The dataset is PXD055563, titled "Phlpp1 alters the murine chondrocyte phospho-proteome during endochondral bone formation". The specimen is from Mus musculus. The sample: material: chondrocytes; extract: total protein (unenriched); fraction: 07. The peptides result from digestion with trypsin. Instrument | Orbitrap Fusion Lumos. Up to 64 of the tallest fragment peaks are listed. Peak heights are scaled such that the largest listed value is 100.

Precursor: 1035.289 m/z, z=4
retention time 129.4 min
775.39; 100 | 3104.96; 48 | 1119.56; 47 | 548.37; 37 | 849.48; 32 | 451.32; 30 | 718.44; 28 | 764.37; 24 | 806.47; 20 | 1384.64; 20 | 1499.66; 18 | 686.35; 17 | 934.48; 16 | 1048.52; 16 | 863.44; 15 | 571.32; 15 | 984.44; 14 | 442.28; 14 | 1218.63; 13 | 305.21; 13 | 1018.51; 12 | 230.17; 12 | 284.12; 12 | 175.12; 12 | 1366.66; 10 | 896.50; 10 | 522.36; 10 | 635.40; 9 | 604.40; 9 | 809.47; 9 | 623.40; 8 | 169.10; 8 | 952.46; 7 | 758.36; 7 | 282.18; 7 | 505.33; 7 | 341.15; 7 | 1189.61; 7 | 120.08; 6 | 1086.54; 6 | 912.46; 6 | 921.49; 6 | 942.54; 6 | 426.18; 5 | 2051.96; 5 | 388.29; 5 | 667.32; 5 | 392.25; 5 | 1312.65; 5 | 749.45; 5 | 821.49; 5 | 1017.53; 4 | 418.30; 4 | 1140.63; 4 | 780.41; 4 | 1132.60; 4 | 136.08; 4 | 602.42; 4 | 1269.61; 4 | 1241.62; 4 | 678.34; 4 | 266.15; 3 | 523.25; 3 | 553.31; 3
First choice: [+304.2071]-SLVNMPADGVTVDPALLPPAC[+57.0215]LGALGDLSVDPPMQFR [0.90]
Formula: C177[13C]7H298N44[15N]2O55S3 | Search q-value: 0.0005 | Organism: Mus musculus | Precursor neutral mass: 4137.127 Da | Residues whose order the peaks leave open: P6-D8, V10-D31, P33-F36
Fragment matches:
120.08  imm F
175.12  y1
266.15  int PPA
282.18  int PAL
284.12  int PAD
305.21  cleaved tag
341.15  int PADG
392.25  b1
426.18  int PPAC[+57.0215]
505.33  b2
604.40  b3
678.34  y5
718.44  b4
758.36  y6-NH3
775.39  y6
821.49  a5
849.48  b5
1132.60  b8
1189.61  b9
Looks chimeric with: [+304.2071]-AEGSDVANAVLDGADC[+57.0215]IMLSGETAK[+304.2071]/3 at m/z 1034.86, with y1 451.32, y2 522.36, y3 623.40, b5 764.37, y5 809.47, b6 863.44, y6 896.50, b7 934.48, b8 1048.52, b9 1119.56, y8 1140.63, b10 1218.63